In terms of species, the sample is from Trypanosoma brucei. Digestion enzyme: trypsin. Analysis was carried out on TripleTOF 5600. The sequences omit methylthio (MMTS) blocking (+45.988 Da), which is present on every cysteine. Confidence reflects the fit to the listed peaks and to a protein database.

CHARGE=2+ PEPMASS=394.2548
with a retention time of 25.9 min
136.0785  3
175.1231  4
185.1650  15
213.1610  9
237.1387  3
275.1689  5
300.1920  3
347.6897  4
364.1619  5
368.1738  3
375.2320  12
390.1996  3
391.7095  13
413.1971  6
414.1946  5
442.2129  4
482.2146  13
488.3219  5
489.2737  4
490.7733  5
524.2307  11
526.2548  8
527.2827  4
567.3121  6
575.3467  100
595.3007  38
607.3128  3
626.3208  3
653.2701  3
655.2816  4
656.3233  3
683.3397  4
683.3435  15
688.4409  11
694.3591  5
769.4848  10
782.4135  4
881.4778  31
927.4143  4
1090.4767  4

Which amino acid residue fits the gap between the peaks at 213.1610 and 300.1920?
Between the peaks lies a gap of 87.0310, matching serine (S), for which the residue mass is 87.0320.

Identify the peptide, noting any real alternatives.
VLSILSR
Assignment confidence: 0.99

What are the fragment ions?
175.1231 [y1+] | 375.2320 [y3+] | 488.3219 [y4+] | 575.3467 [y5+] | 688.4409 [y6+] | 213.1610 [b2+] | 300.1920 [b3+] | 185.1650 [a2+]

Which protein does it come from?
MIF4G domain-containing protein (Tb05.30H13.650, Q57VB4), residues 205 to 211.

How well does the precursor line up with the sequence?
Calc. m/z 394.2554, error -1.6 ppm.